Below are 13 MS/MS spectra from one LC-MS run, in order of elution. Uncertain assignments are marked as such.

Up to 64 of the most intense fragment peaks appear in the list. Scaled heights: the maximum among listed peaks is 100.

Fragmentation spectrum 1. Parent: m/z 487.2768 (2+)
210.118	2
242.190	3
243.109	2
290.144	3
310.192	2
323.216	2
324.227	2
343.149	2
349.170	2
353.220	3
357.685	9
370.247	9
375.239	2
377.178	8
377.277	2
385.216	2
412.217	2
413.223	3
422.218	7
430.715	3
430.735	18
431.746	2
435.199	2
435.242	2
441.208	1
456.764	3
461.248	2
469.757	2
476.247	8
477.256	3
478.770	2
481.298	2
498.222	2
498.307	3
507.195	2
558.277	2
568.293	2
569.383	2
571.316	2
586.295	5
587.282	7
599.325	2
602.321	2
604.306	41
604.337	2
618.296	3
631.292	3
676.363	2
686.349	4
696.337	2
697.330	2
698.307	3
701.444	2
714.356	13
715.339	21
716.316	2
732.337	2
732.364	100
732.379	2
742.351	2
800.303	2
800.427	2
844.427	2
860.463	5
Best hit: LKQQVSDR
Estimated confidence: 99%
Modified residues: none; Elemental formula: C40H72N14O14; Error: +3.9 ppm; Bond coverage: 6 of 7; Order not fixed by the main ion series: D7-R8
Annotated peaks: b(2) = 242.190, y(2) = 290.144, b(3)-NH3 = 353.220, y(6)-H2O^2+ = 357.685, b(3) = 370.247, y(3) = 377.178, y(7)-NH3^2+ = 422.218, y(7)^2+ = 430.735, y(4) = 476.247, precursor-NH3^2+ = 478.770, b(4) = 498.307, y(5)-H2O = 586.295, y(5)-NH3 = 587.282, y(5) = 604.306, y(6)-H2O = 714.356, y(6)-NH3 = 715.339, y(6) = 732.364, y(7) = 860.463

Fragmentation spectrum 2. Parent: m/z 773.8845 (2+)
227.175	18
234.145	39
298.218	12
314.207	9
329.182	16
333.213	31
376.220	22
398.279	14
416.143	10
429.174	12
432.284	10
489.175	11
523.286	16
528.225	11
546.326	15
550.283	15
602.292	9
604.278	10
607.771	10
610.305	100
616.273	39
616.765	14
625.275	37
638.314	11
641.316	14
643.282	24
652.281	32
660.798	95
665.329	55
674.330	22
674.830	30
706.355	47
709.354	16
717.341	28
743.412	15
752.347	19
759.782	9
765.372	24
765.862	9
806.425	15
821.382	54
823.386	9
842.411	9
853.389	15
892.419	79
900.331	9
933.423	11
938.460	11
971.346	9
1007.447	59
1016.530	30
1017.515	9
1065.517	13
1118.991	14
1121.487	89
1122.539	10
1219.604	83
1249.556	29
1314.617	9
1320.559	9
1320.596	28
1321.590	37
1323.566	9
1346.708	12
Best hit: LLAQNDADC[Carbamidomethyl]NVVSK
Estimated confidence: 99%
Modified residues: carbamidomethylation on C9; Elemental formula: C63H107N19O24S; Error: +5.6 ppm; Bond coverage: 12 of 13; Order not fixed by the main ion series: S13-K14
Annotated peaks: b(2) = 227.175, y(2) = 234.145, b(3) = 298.218, y(3) = 333.213, internal-NDAD = 416.143, internal-AQND = 429.174, y(4) = 432.284, internal-DC[Carbamidomethyl]NV = 489.175, b(5)-NH3 = 523.286, y(5) = 546.326, y(11)-H2O^2+ = 616.273, y(11)-NH3^2+ = 616.765, y(11)^2+ = 625.275, b(6)-NH3 = 638.314, y(12)-NH3^2+ = 652.281, y(12)^2+ = 660.798, y(6) = 706.355, b(7)-NH3 = 709.354, y(13)^2+ = 717.341, precursor-NH3^2+ = 765.372, y(7) = 821.382, b(8)-H2O = 823.386, y(8) = 892.419, y(9) = 1007.447, y(10) = 1121.487, y(11) = 1249.556, y(12) = 1320.596, y(12) M+1 = 1321.590

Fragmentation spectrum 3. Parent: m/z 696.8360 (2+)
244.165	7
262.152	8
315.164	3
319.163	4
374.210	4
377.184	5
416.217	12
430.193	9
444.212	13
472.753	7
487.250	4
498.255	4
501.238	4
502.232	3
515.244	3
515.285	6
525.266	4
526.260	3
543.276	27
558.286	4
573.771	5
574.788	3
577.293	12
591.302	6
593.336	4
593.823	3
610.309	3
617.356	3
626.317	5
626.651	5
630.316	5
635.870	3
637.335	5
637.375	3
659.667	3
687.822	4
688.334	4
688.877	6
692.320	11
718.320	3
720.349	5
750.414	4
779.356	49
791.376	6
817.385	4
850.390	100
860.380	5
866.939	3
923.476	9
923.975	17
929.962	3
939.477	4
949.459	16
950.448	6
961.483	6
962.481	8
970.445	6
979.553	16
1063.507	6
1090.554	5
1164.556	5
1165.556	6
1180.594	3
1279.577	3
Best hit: IDTNVASDSIDSR
Estimated confidence: 99%
Modified residues: none; Elemental formula: C55H93N17O25; Error: +3.3 ppm; Bond coverage: 10 of 12; Order not fixed by the main ion series: S9-I10, S12-R13
Annotated peaks: y(2) = 262.152, y(3) = 377.184, a(4) = 416.217, internal-DTNV = 430.193, b(4) = 444.212, a(5) = 515.285, b(5)-H2O = 525.266, b(5)-NH3 = 526.260, b(5) = 543.276, y(11)-H2O^2+ = 573.771, y(5) = 577.293, precursor-H2O^2+ = 687.822, precursor-NH3^2+ = 688.334, y(6) = 692.320, y(7) = 779.356, y(8) = 850.390, y(9) = 949.459, y(10) = 1063.507, y(11) = 1164.556, y(11) M+1 = 1165.556, y(12) = 1279.577

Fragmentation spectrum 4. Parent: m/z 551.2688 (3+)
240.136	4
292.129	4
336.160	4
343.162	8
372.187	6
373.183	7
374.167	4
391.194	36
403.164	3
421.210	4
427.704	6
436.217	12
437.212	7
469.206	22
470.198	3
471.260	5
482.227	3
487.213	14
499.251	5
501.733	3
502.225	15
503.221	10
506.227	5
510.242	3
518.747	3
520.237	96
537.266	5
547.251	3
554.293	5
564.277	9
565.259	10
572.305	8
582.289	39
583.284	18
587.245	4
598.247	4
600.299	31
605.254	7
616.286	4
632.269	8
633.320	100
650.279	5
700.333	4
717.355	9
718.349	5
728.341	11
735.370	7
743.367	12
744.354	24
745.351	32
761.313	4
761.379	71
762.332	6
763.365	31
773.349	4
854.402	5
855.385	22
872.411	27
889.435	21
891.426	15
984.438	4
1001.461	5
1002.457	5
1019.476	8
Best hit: EKNDIYQQLESER
Estimated confidence: 50%
Other possibilities: EKNDLYQQLESER - 50%
Annotated peaks (first sequence): b(2)-H2O = 240.136, internal-YQ = 292.129, internal-NDI = 343.162, b(3) = 372.187, y(3)-H2O = 373.183, y(3)-NH3 = 374.167, y(3) = 391.194, y(7)-H2O^2+ = 436.217, b(7)-H2O^2+ = 437.212, b(4)-H2O = 469.206, internal-KNDI = 471.260, b(4) = 487.213, internal-QQLE = 499.251, b(8)-NH3^2+ = 501.733, y(4)-H2O = 502.225, internal-NDIY = 506.227, b(8)^2+ = 510.242, y(4) = 520.237, a(5) = 572.305, b(5)-H2O = 582.289, b(5) = 600.299, y(5)-NH3 = 616.286, y(5) = 633.320, a(6) = 735.370, y(6)-H2O = 743.367, y(6)-NH3 = 744.354, b(6)-H2O = 745.351, y(6) = 761.379, b(6) = 763.365, y(7)-NH3 = 872.411, y(7) = 889.435, b(7) = 891.426, b(8)-H2O = 1001.461, b(8)-NH3 = 1002.457, b(8) = 1019.476

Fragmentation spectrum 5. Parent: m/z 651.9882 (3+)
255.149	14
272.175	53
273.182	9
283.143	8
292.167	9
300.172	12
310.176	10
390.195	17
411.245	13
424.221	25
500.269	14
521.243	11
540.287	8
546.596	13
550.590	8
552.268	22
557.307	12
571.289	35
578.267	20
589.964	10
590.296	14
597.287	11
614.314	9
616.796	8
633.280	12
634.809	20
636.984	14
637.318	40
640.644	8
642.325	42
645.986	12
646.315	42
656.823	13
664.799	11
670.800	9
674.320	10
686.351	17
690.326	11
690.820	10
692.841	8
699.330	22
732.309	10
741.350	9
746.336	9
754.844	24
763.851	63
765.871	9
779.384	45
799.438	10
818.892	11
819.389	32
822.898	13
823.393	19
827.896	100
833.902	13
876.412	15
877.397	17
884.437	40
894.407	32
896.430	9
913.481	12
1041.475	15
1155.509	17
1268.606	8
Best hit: WLKEELNFDHAFNYK
Estimated confidence: 99%
Modified residues: none; Elemental formula: C93H128N22O25; Error: +0.3 ppm; Bond coverage: 13 of 14; Order not fixed by the main ion series: Y14-K15
Annotated peaks: a(2) = 272.175, y(2)-H2O = 292.167, b(2) = 300.172, y(2) = 310.176, y(6)^2+ = 390.195, b(3)-NH3 = 411.245, y(3) = 424.221, internal-LKEE = 500.269, y(8)^2+ = 521.243, b(4)-NH3 = 540.287, y(13)^3+ = 552.268, b(4) = 557.307, y(4) = 571.289, y(9)^2+ = 578.267, y(14)^3+ = 589.964, y(14)^3+ M+1 = 590.296, y(10)^2+ = 634.809, y(5) = 642.325, precursor-H2O^3+ = 645.986, precursor-NH3^3+ = 646.315, b(10)^2+ = 656.823, b(5) = 686.351, y(11)-H2O^2+ = 690.326, y(11)-NH3^2+ = 690.820, y(11)^2+ = 699.330, y(12)-H2O^2+ = 754.844, y(12)^2+ = 763.851, b(12)^2+ = 765.871, y(6) = 779.384, b(6) = 799.438, y(13)-H2O^2+ = 818.892, y(13)-NH3^2+ = 819.389, b(13)^2+ = 822.898, b(13)^2+ M+1 = 823.393, y(13)^2+ = 827.896, y(7)-H2O = 876.412, y(7)-NH3 = 877.397, y(14)^2+ = 884.437, y(7) = 894.407, b(7) = 913.481, y(8) = 1041.475, y(9) = 1155.509, y(10) = 1268.606

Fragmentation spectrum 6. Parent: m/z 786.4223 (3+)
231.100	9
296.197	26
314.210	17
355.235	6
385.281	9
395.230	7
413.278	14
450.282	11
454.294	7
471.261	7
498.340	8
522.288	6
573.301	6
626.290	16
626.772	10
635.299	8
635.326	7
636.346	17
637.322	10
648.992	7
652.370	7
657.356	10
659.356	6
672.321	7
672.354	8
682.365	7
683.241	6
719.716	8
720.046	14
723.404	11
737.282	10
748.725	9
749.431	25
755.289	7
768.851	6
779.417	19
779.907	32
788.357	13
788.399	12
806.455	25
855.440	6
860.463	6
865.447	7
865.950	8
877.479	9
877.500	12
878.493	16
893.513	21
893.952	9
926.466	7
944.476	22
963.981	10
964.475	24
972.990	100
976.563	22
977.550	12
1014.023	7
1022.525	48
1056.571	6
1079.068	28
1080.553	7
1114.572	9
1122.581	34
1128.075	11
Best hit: ISLVGTGC[Carbamidomethyl]NHQTLVQLADKFR
Estimated confidence: 99%
Modified residues: carbamidomethylation on C8; Elemental formula: C102H169N31O31S; Error: +5.5 ppm; Bond coverage: 13 of 20; Order not fixed by the main ion series: N9-L13, A17-D18, K19-R21
Annotated peaks: b(3)-H2O = 296.197, b(3) = 314.210, a(4) = 385.281, b(4) = 413.278, y(3) = 450.282, b(12)-NH3^2+ = 626.290, y(5) = 636.346, y(19)^3+ = 719.716, y(19)^3+ M+1 = 720.046, y(20)^3+ = 748.725, y(6) = 749.431, b(8) = 788.399, y(7)-NH3 = 860.463, y(14)^2+ = 865.447, y(14)^2+ M+1 = 865.950, y(7) = 877.479, y(15)^2+ = 893.952, y(16)^2+ = 944.476, y(17)-H2O^2+ = 963.981, y(17)-NH3^2+ = 964.475, y(17)^2+ = 972.990, y(8) = 976.563, y(18)-NH3^2+ = 1014.023, y(18)^2+ = 1022.525, y(19)^2+ = 1079.068, y(20)^2+ = 1122.581

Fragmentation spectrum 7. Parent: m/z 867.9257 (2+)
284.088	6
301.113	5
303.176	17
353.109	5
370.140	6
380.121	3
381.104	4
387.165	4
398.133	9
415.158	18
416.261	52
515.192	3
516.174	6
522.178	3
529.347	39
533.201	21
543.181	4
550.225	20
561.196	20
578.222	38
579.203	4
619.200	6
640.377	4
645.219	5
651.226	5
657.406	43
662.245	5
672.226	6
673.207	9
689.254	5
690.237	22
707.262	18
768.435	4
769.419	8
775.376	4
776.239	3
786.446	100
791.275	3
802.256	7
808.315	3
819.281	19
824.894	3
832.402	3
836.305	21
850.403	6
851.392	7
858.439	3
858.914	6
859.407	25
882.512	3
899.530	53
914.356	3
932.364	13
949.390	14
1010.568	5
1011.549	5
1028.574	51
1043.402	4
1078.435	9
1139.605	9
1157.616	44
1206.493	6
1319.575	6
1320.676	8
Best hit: ANDNYEEIEQIIQR
Estimated confidence: 99%
Modified residues: none; Elemental formula: C73H115N21O28; Error: +8.5 ppm; Bond coverage: 12 of 13; Order not fixed by the main ion series: Q13-R14
Annotated peaks: b(3)-NH3 = 284.088, b(3) = 301.113, y(2) = 303.176, a(4) = 387.165, b(4)-NH3 = 398.133, b(4) = 415.158, y(3) = 416.261, y(4) = 529.347, a(5) = 550.225, b(5)-NH3 = 561.196, b(5) = 578.222, y(5)-NH3 = 640.377, y(5) = 657.406, b(6)-H2O = 689.254, b(6)-NH3 = 690.237, b(6) = 707.262, y(6)-H2O = 768.435, y(6)-NH3 = 769.419, y(12)^2+ = 775.376, y(6) = 786.446, a(7) = 808.315, b(7)-NH3 = 819.281, y(13)^2+ = 832.402, b(7) = 836.305, precursor-H2O^2+ = 858.914, precursor-NH3^2+ = 859.407, y(7)-NH3 = 882.512, y(7) = 899.530, b(8)-NH3 = 932.364, b(8) = 949.390, y(8)-H2O = 1010.568, y(8)-NH3 = 1011.549, y(8) = 1028.574, b(9) = 1078.435, y(9)-H2O = 1139.605, y(9) = 1157.616, b(10) = 1206.493, b(11) = 1319.575, y(10) = 1320.676

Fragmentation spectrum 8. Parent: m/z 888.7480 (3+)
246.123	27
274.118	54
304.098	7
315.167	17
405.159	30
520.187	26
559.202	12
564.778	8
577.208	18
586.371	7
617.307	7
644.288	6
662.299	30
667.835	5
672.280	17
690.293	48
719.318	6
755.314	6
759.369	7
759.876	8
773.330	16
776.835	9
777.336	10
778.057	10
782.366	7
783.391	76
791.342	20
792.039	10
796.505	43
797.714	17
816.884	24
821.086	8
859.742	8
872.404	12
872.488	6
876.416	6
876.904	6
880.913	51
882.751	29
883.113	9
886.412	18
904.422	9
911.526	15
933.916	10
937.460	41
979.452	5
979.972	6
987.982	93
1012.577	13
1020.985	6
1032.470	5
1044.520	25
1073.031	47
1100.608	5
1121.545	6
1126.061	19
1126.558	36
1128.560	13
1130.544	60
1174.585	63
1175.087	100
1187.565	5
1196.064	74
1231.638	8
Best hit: SWMDGLTIQDFNQHSEQNTSVVK
Estimated confidence: 90%
Modified residues: none; Elemental formula: C114H174N32O40S; Error: -2.4 ppm; Bond coverage: 11 of 22; Order not fixed by the main ion series: F11-Q13, H14-K23
Annotated peaks: a(2) = 246.123, b(2) = 274.118, internal-MDG = 304.098, b(3) = 405.159, b(4) = 520.187, b(5)-H2O = 559.202, b(5) = 577.208, a(6) = 662.299, b(6)-H2O = 672.280, b(6) = 690.293, y(13)^2+ = 759.369, y(13)^2+ M+1 = 759.876, b(7)-H2O = 773.330, b(7) = 791.342, y(21)^3+ = 797.714, y(14)^2+ = 816.884, y(22)^3+ = 859.742, y(15)-NH3^2+ = 872.404, y(15)^2+ = 880.913, precursor-H2O^3+ = 882.751, b(8)-H2O = 886.412, b(8) = 904.422, y(16)^2+ = 937.460, y(17)^2+ = 987.982, y(18)^2+ = 1044.520, y(19)^2+ = 1073.031, y(20)-H2O^2+ = 1121.545, y(10) = 1128.560, y(20)^2+ = 1130.544, y(21)^2+ = 1196.064

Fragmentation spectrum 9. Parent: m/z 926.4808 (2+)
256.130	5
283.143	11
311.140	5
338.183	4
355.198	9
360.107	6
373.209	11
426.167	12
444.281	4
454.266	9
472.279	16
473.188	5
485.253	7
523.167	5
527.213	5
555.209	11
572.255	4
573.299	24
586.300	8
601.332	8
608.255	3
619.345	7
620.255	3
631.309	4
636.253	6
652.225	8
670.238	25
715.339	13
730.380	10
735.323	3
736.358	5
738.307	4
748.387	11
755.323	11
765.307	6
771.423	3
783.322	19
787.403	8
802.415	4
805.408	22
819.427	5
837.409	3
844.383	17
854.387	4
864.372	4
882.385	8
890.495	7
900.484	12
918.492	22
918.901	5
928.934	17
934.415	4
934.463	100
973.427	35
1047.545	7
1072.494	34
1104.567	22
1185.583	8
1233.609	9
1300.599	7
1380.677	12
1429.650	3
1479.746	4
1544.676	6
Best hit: ATTVVFEGIPTYPDVSR
Estimated confidence: 99%
Modified residues: none; Elemental formula: C84H130N20O27; Error: +3.0 ppm; Bond coverage: 9 of 16; Order not fixed by the main ion series: A1-V4, P13-R17
Annotated peaks: b(3)-H2O = 256.130, b(4)-H2O = 355.198, b(4) = 373.209, a(5) = 444.281, b(5)-H2O = 454.266, b(5) = 472.279, y(5) = 573.299, b(6)-H2O = 601.332, b(6) = 619.345, b(7)-H2O = 730.380, y(6) = 736.358, b(7) = 748.387, b(8)-H2O = 787.403, b(8) = 805.408, y(7) = 837.409, a(9) = 890.495, b(9)-H2O = 900.484, b(9) = 918.492, y(8) = 934.463, y(9) = 1047.545, y(10) = 1104.567, y(11) = 1233.609, y(12) = 1380.677, y(13) = 1479.746

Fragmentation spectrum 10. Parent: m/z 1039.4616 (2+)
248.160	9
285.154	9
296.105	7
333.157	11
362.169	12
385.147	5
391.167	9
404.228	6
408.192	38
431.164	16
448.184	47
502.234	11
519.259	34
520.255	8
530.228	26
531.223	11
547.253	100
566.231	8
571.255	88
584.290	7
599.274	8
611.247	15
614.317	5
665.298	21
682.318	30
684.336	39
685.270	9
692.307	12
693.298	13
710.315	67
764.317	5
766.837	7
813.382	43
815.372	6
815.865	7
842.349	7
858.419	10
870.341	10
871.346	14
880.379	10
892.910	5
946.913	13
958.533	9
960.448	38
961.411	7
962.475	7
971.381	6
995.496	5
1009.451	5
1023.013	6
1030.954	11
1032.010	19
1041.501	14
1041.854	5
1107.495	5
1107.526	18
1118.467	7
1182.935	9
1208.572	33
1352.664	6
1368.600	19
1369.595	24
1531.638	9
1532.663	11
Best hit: GQFDVYC[Carbamidomethyl]TFFEIYC[Carbamidomethyl]TK
Estimated confidence: 99%
Modified residues: carbamidomethylation on C7 and carbamidomethylation on C14; Elemental formula: C96H132N20O28S2; Error: +6.0 ppm; Bond coverage: 13 of 15; Order not fixed by the main ion series: G1-Q2, T15-K16
Annotated peaks: y(2) = 248.160, b(3) = 333.157, internal-FDV = 362.169, y(3)-NH3 = 391.167, y(3) = 408.192, b(4)-NH3 = 431.164, b(4) = 448.184, a(5) = 519.259, b(5)-NH3 = 530.228, b(5) = 547.253, internal-EIYC[Carbamidomethyl] = 566.231, y(4) = 571.255, a(6) = 682.318, y(5) = 684.336, b(6)-H2O = 692.307, b(6)-NH3 = 693.298, b(6) = 710.315, y(6) = 813.382, y(12)^2+ = 815.865, a(7) = 842.349, b(7) = 870.341, y(14)^2+ = 946.913, y(7) = 960.448, b(8) = 971.381, precursor-NH3^2+ = 1030.954, y(8) = 1107.526, b(9) = 1118.467, y(9) = 1208.572, y(10) = 1368.600, y(10) M+1 = 1369.595, y(11) = 1531.638

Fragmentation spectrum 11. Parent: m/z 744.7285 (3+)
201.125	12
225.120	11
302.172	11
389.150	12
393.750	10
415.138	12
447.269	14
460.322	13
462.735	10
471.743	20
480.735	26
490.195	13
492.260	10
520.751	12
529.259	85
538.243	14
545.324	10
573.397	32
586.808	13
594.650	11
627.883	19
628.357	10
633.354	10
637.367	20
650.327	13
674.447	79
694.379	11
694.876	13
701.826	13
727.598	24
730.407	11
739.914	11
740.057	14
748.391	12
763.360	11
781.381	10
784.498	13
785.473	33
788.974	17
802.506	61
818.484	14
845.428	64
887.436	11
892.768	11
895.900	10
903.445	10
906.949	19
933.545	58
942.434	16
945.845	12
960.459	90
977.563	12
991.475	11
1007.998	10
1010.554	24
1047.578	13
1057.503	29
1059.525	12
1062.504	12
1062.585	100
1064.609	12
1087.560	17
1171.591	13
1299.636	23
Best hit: DPPIHVWDPIKMETISILK
Estimated confidence: 80%
Annotated peaks: internal-TIS = 302.172, internal-PIHV = 447.269, y(4) = 460.322, b(8)^2+ = 480.735, b(9)^2+ = 529.259, internal-HVWD = 538.243, y(5) = 573.397, y(11)-H2O^2+ = 627.883, internal-PIHVW = 633.354, y(6) = 674.447, internal-PPIHVW = 730.407, y(7)-H2O = 785.473, b(7) = 845.428, b(8)-H2O = 942.434, b(8) = 960.459, y(17)^2+ = 1010.554, b(9) = 1057.503

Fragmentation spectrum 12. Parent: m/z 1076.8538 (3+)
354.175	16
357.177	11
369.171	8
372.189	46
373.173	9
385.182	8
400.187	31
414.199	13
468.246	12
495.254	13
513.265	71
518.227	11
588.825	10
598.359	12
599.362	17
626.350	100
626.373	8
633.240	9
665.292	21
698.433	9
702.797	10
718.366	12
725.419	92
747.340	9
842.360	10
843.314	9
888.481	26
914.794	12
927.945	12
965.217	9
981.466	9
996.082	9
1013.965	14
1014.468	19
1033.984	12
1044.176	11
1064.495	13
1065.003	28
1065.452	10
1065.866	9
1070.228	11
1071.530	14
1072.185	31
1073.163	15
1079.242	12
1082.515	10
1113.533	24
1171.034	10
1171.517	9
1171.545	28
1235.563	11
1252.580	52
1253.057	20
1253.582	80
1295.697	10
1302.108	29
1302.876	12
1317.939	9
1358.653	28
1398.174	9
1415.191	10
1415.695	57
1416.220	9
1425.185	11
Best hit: GADGVIIVYDVTNGDSFANLKDWITEMER
Estimated confidence: 90%
Modified residues: none; Elemental formula: C142H218N36O48S; Error: -1.5 ppm; Bond coverage: 8 of 28; Order not fixed by the main ion series: G1-V5, V11-G14, D15-I24, T25-R29
Annotated peaks: a(5) = 372.189, b(5) = 400.187, b(6)-H2O = 495.254, b(6) = 513.265, a(7) = 598.359, b(7) = 626.350, y(5) = 665.292, b(8) = 725.419, b(9) = 888.481, y(15)^2+ = 927.945, y(19)^2+ = 1113.533, y(20)^2+ = 1171.034, y(21)^2+ = 1252.580, y(22)^2+ = 1302.108, y(23)^2+ = 1358.653, y(24)^2+ = 1415.191

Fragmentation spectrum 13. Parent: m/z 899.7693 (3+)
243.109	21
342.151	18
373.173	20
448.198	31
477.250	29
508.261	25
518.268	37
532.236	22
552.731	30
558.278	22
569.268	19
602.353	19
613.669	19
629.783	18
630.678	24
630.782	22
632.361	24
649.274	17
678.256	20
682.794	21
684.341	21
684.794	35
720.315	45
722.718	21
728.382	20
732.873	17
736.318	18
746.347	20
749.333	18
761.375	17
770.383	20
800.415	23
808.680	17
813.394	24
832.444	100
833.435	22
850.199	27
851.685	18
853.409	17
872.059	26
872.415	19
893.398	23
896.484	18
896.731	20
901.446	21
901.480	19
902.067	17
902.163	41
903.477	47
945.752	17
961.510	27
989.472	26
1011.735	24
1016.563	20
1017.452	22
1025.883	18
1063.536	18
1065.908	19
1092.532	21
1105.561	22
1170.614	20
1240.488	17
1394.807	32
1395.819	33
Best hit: VDVSYGGEDGFNQAIELAAETLGDVK
Estimated confidence: 60%
Annotated peaks: y(6) = 632.361, y(8) = 832.444, y(9) = 903.477, y(10) = 1016.563

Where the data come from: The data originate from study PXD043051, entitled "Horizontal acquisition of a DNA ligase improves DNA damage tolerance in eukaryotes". Species sampled: Adineta vaga. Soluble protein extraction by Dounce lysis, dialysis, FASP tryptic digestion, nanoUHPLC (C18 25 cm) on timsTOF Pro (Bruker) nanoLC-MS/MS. Sample conditions: material: whole animal soluble protein extract. The proteins were cleaved with trypsin. Spectrometer: timsTOF Pro.